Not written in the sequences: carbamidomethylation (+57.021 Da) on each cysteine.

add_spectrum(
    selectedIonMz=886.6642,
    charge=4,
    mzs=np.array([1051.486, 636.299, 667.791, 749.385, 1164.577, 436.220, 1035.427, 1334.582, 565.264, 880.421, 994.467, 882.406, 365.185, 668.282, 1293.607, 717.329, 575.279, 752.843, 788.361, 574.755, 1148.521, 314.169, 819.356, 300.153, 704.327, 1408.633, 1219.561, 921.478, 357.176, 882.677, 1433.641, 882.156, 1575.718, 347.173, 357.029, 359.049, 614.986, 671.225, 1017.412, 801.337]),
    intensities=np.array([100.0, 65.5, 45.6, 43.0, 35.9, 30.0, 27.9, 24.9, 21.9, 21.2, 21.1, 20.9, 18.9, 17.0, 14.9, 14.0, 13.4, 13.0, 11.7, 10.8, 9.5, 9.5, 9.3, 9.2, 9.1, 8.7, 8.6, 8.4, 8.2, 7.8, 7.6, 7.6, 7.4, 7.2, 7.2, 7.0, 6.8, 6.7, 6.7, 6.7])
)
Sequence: MSKEVEDSELADVAAVSAGNNYEVGNMIAEAMAK
Chance of being right: 0.90
Chemical formula: C147H239N39O56S3; Matched intensity: 40%; Bonds covered: 11 of 33; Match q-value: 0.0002; Order taken from the database: M1-K3, E4-V5, S8-E9, V16-K34
What each peak is: int LAD 300.15 | int ELA 314.17 | b3 347.17 | int ADVA 357.18 | b10(2+) 574.76 | b5 575.28 | b12(2+) 667.79 | b6 704.33 | b13(2+) 717.33 | b14(2+) 752.84 | b15(2+) 788.36 | b7-H2O 801.34 | b7 819.36 | prec-H2O(4+) 882.16 | prec-NH3(4+) 882.41 | b9-H2O 1017.41 | b9 1035.43 | b10 1148.52 | b11 1219.56 | b12 1334.58 | b13 1433.64 | b15 1575.72

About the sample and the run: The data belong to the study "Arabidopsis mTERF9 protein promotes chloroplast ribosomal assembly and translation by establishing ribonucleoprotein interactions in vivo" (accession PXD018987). The sample material stems from Arabidopsis thaliana. Digestion: trypsin. Acquisition was done on Q Exactive.